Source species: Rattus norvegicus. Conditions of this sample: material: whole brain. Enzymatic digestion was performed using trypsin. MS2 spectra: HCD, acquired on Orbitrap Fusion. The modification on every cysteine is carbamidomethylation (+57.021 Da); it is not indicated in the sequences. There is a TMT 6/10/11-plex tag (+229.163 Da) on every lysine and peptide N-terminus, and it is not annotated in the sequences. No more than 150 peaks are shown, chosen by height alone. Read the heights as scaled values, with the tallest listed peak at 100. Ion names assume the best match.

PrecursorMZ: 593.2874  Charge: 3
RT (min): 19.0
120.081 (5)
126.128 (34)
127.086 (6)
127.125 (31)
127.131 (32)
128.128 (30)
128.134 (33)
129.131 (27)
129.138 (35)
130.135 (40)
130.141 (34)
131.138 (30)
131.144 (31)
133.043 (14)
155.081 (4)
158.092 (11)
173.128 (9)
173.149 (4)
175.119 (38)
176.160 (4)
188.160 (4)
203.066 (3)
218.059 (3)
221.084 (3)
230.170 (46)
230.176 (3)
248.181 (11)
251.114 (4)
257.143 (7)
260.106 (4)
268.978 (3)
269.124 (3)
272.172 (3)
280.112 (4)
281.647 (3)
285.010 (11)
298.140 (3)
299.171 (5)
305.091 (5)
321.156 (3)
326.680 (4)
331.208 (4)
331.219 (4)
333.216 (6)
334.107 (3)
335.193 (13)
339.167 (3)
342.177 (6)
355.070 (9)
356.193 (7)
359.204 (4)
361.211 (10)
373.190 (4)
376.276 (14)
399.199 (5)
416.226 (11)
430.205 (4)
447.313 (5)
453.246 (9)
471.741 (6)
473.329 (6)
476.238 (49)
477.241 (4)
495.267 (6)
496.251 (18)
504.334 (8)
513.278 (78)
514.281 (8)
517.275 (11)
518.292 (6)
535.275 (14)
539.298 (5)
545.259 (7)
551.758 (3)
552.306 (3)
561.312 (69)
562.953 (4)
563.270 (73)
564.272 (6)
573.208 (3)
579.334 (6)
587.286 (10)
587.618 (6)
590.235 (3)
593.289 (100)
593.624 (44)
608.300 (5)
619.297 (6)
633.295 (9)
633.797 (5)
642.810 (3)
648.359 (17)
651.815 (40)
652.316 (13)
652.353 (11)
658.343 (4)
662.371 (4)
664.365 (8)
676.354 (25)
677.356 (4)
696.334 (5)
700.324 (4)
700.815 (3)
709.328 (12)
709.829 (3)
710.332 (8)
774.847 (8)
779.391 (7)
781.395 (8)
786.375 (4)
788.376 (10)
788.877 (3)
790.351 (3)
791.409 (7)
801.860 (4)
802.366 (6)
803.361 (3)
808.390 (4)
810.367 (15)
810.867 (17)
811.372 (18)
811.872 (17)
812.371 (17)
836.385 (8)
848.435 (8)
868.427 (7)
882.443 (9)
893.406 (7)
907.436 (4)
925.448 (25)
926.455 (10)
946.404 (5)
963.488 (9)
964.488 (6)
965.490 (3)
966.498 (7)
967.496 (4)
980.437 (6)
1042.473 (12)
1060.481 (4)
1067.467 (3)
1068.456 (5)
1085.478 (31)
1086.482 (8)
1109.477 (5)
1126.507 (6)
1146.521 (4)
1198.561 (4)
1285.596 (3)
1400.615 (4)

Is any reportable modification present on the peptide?
No.

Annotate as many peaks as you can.
126.128 reporter ion
127.086 internal PG-CO
127.125 reporter ion
127.131 reporter ion
128.128 reporter ion
128.134 reporter ion
129.131 reporter ion
129.138 reporter ion
130.135 reporter ion
130.141 reporter ion
131.138 reporter ion
131.144 reporter ion
133.043 immonium C(cam)
155.081 internal PG
158.092 y1-NH3
175.119 y1
203.066 internal DS
218.059 internal CG
230.170 whole tag
257.143 y5²⁺
305.091 internal CGS
326.680 y6-NH3²⁺
333.216 a1
335.193 y6²⁺
339.167 internal PGPS
342.177 y3-NH3
359.204 y3
361.211 b1
399.199 y4-NH3
416.226 y4
430.205 internal GSER
471.741 y9²⁺
476.238 b2
477.241 b2 isotope
495.267 y5-H2O
496.251 y5-NH3
513.278 y5
514.281 y5 isotope
535.275 a3
545.259 b3-H2O
551.758 y10²⁺
563.270 b3
564.272 b3 isotope
587.286 p-H2O³⁺
587.618 p-H2O³⁺ isotope
593.289 p³⁺
593.624 p³⁺ isotope
608.300 y11²⁺
633.295 b9²⁺
633.797 b9²⁺ isotope
642.810 y12-H2O²⁺
648.359 a4
651.815 y12²⁺
652.316 y12²⁺ isotope
652.353 y6-NH3
658.343 b4-H2O
676.354 b4
677.356 b4 isotope
700.324 y13-H2O²⁺
700.815 y13-NH3²⁺
709.328 y13²⁺
709.829 y13²⁺ isotope
781.395 y7-NH3
808.390 a5
836.385 b5
868.427 y8-NH3
893.406 b6
925.448 y9-NH3
926.455 y9-NH3 isotope
980.437 b7
1085.478 y10-NH3
1086.482 y10-NH3 isotope
1109.477 b8
1198.561 y11-NH3
1285.596 y12-NH3
1400.615 y13-NH3

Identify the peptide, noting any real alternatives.
MDSICGSERPGPSR 0.99

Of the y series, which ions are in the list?
y1, y3, y4, y5, y6, y9, y10, y11, y12 and y13.

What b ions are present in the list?
b1, b2, b3, b4, b5, b6, b7, b8 and b9.

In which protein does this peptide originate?
17S U2 SnRNP complex component HTATSF1 (Htatsf1, A6KSQ2), residues 385 to 398.